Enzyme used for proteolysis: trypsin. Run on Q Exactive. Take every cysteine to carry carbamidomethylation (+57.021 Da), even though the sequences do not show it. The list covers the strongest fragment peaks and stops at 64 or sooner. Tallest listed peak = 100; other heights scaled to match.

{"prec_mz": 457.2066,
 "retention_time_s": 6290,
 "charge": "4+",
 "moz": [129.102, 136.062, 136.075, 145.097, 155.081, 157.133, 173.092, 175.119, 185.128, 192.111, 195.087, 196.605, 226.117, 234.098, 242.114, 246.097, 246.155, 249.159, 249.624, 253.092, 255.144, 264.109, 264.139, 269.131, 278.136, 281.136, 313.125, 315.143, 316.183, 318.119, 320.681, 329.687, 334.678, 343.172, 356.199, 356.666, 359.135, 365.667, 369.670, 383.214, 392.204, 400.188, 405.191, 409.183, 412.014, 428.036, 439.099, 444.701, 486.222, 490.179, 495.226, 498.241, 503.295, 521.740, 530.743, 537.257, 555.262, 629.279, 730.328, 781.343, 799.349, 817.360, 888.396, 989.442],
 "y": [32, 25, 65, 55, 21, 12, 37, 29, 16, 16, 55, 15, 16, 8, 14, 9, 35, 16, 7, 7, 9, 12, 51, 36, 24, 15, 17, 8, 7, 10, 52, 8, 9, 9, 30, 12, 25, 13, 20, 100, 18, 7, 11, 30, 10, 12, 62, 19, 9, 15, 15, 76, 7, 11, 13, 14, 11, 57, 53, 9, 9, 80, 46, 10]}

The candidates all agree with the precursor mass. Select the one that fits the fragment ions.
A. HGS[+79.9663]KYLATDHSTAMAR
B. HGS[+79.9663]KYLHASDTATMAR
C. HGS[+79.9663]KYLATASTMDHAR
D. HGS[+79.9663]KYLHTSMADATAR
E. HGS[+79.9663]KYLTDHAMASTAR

Answer: C

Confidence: 99%
Ions assigned:
175.119,y1
246.155,y2
383.214,y3
192.111,y3^2
498.241,y4
249.624,y4^2
629.279,y5
315.143,y5^2
730.328,y6
365.667,y6^2
817.360,y7
409.183,y7^2
888.396,y8
444.701,y8^2
989.442,y9
495.226,y9^2
530.743,y10^2
195.087,b2
490.179,b4
356.666,y6-H2O^2
799.349,y7-H2O
486.222,y9-H2O^2
521.740,y10-H2O^2
264.109,b3-H3PO4
392.204,b4-H3PO4
196.605,b4-H3PO4^2
555.262,b5-H3PO4
278.136,b5-H3PO4^2
318.119,b5-H2O^2
334.678,b6-H3PO4^2
145.097,int. AT-CO
155.081,int. AT-H2O
157.133,int. LA-CO
173.092,int. AT
185.128,int. LA
253.092,int. DH
136.075,imm(Y)